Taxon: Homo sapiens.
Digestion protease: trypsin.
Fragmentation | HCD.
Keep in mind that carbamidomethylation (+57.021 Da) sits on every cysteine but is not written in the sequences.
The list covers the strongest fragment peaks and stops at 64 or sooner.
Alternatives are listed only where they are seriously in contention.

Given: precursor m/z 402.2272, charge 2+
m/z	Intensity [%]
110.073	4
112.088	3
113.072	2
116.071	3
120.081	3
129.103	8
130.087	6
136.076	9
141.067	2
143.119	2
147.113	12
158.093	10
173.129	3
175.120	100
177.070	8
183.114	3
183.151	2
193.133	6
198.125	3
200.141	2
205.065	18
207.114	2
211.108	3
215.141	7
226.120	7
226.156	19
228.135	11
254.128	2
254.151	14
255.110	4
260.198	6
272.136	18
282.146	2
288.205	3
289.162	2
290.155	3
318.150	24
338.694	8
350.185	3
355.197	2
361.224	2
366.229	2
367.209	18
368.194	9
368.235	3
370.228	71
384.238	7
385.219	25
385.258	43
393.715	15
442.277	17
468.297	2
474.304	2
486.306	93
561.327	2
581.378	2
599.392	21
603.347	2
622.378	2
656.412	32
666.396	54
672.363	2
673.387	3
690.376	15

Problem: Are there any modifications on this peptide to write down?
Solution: Yep: oxidation on M1.

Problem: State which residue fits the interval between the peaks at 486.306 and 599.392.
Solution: Spacing 113.086 -> leucine or isoleucine (L/I), residue mass 113.084.

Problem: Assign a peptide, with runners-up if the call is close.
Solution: M[Oxidation]GITPLR [0.98]

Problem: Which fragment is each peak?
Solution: imm. R-NH3 112.088, b2-CH4SO 141.067, y1-NH3 158.093, y1 175.120, a2 177.070, b2 205.065, IT internal 215.141, b3-CH4SO 254.151, y2 288.205, a3 290.155, b3 318.150, b4-CH4SO 355.197, y3-NH3 368.235, p-CH4SO 2+ 370.228, y3 385.258, p-NH3 2+ 393.715, y4-H2O 468.297, y4 486.306, y5-H2O 581.378, y5 599.392, y6 656.412

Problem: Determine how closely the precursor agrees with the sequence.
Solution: Calc. m/z 402.2258, error +3.4 ppm.